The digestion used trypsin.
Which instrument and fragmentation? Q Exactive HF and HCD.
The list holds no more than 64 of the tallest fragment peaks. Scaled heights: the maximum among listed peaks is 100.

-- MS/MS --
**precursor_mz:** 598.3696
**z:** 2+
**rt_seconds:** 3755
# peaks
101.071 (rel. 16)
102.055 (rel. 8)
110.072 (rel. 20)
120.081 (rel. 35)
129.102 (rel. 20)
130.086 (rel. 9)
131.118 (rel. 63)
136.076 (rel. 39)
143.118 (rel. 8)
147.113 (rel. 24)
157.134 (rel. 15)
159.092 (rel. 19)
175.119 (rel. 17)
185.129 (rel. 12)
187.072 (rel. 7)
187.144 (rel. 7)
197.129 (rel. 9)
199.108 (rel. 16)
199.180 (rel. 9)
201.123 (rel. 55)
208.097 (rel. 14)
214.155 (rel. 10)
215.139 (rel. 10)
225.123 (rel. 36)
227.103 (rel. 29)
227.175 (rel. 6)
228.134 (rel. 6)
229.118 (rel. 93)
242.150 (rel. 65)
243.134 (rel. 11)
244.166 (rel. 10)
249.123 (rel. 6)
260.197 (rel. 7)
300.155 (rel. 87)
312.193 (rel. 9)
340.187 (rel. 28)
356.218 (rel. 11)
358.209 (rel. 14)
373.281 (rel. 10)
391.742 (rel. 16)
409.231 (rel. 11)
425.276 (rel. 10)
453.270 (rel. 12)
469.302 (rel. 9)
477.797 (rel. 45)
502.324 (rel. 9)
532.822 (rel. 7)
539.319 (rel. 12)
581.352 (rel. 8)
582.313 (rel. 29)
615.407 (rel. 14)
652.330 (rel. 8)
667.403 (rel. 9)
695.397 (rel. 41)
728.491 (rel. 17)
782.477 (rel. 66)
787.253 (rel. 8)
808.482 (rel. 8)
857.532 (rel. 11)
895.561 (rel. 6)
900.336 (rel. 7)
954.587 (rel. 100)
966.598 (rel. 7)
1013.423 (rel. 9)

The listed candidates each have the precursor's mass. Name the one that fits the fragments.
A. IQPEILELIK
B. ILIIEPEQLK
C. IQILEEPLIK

Best fit: A

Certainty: high
Peak identities: y1 = 147.113; y2 = 260.197; y3 = 373.281; y4 = 502.324; y5 = 615.407; y6 = 728.491; y7 = 857.532; y8 = 954.587; y8(2+) = 477.797; b2 = 242.150; y1-H2O = 129.102; y1-NH3 = 130.086; y9-H2O(2+) = 532.822; b2-NH3 = 225.123; a2 = 214.155; internal PEI = 340.187; internal EIL = 356.218; internal PEIL = 453.270; internal ILEL = 469.302; internal PEILE = 582.313; internal PEILEL = 695.397; imm. Q = 101.071; imm. E = 102.055